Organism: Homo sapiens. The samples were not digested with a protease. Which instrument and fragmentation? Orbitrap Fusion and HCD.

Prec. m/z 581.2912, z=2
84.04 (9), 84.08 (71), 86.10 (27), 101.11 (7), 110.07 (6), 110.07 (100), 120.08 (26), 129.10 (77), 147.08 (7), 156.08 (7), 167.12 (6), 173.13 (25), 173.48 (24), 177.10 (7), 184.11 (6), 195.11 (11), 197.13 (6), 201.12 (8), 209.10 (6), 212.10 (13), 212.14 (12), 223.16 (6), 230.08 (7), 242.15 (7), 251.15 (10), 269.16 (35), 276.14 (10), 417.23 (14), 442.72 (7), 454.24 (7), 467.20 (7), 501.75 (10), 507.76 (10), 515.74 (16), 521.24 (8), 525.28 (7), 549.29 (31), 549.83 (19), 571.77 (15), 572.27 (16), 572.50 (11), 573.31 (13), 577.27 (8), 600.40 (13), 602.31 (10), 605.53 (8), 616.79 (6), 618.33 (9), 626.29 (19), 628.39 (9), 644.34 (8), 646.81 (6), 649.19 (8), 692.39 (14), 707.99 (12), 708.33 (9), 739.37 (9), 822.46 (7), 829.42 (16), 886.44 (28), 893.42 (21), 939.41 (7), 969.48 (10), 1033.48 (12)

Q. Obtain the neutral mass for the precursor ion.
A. It is 1160.568 Da, since (m/z − 1.00728) × 2 gives that value.

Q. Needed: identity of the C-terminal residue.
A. Leucine or isoleucine, written L/I.

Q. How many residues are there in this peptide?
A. 10 residues in total.

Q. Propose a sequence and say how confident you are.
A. KM[+15.9949]FLGDNAHL
Confidence in the match: very high, 99%

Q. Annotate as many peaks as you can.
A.
ion	m/z
imm(H)	110.07
imm(K-NH3)	84.08
y2	269.16
p-CH4SO²⁺	549.29
y8	886.44
imm(L/I)	86.10
imm(F)	120.08
b8	893.42
y6	626.29
b9²⁺	515.74
b8-CH4SO	829.42
b2-CH4SO	212.14
y9	1033.48
y2-H2O	251.15
b2	276.14
y9-CH4SO	969.48
y7	739.37
b6-CH4SO	644.34
a1	101.11
y4	454.24

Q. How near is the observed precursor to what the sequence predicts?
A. Calculated m/z 581.2897 implies an error of +2.6 ppm.